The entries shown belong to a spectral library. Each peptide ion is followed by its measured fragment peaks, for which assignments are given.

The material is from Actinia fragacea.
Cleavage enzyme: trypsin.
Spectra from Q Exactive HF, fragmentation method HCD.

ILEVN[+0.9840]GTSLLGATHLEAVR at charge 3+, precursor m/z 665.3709
1539.801 0.05 = y15
1267.709 0.06
1266.721 0.10 = y12
1179.683 0.13 = y11
1144.595 0.07
1123.611 0.05
1117.614 0.05
1066.600 0.53 = y10
953.516 1.00 = y9
896.497 0.15 = y8
887.449 0.05
884.956 0.09
884.468 0.09 = y17++
875.462 0.11 = y17-H2O++
825.458 0.24 = y7
819.945 0.23 = y16++
816.474 0.06
770.410 0.40 = y15++
761.905 0.07 = y15-H2O++ M+1
761.401 0.06 = y15-H2O++
724.410 0.17 = y6
712.895 0.12 = y14++
633.861 0.08 = y12++
627.810 0.06
590.346 0.06 = y11++
587.351 0.11 = y5
587.301 0.05
569.291 0.06
553.223 0.05
535.214 0.05
533.803 0.14 = y10++
477.262 0.08 = y9++
474.265 0.10 = y4
474.223 0.09
456.210 0.16
446.224 0.08
438.198 0.06
428.214 0.05
388.161 0.07
356.218 0.37 = b3
345.225 0.09 = y3
343.125 0.08
322.188 0.06
285.156 0.05
274.104 0.10 = int N[+0.9840]GT
249.124 0.08
243.134 0.25 = int LE
229.119 0.07 = int EV
228.135 0.06
227.176 0.73 = b2
215.139 0.08 = int LE-CO
201.124 0.24 = int SL
199.181 0.90 = a2
185.129 0.08
183.113 0.08 = int SL-H2O
175.119 0.13 = y1
173.129 0.05 = int SL-CO
157.134 0.09
157.097 0.12
147.113 0.07
136.076 0.09
129.103 0.18
120.081 0.16
102.056 0.07 = immonium E
Confidence: firm

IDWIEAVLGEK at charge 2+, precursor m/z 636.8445
1159.592 0.26 = y10
1044.567 0.27 = y9
858.488 0.48 = y8
827.426 0.01 = b7
822.464 0.01
745.404 0.83 = y7
727.394 0.11 = y7-H2O
714.341 0.05
616.363 0.26 = y6
615.274 0.05
599.309 0.05
571.313 0.02
545.326 0.12 = y5
544.236 0.03 = int DWIE
528.279 0.01 = b4
514.274 0.08 = y9-NH3++
500.284 0.02 = a4
500.245 0.03 = int WIEA
482.274 0.04
470.257 0.03
446.259 0.27 = y4
429.212 0.03 = int WIE
428.249 0.01 = y4-H2O
415.195 0.23 = b3
413.237 0.05 = int IEAV
412.185 0.02
399.222 0.01 = int VLGE
397.185 0.05 = b3-H2O
387.201 0.02 = a3
385.243 0.01
371.191 0.01
369.190 0.02
333.175 0.23 = y3
314.169 0.04 = int IEA
303.781 0.01
302.112 0.14 = int DW
300.170 0.06 = y6-NH3++
300.154 0.07 = int EAV
298.138 0.01
286.139 0.02
284.101 0.02
283.143 0.03
276.154 0.03 = y2
274.117 0.05 = int DW-CO
272.174 0.23
258.144 0.03 = y2-H2O
255.148 0.08
243.133 0.03 = int IE
229.117 0.20 = b2
227.154 0.01
201.122 0.17 = a2
201.086 0.02 = int EA
187.086 0.06
183.112 0.08
171.112 0.01 = int AV
170.059 0.06
159.091 1.00 = immonium W
147.112 0.06 = y1
133.085 0.02
132.080 0.04
130.086 0.02 = y1-NH3
130.065 0.03
129.102 0.03 = y1-H2O
128.841 0.01
Confidence: firm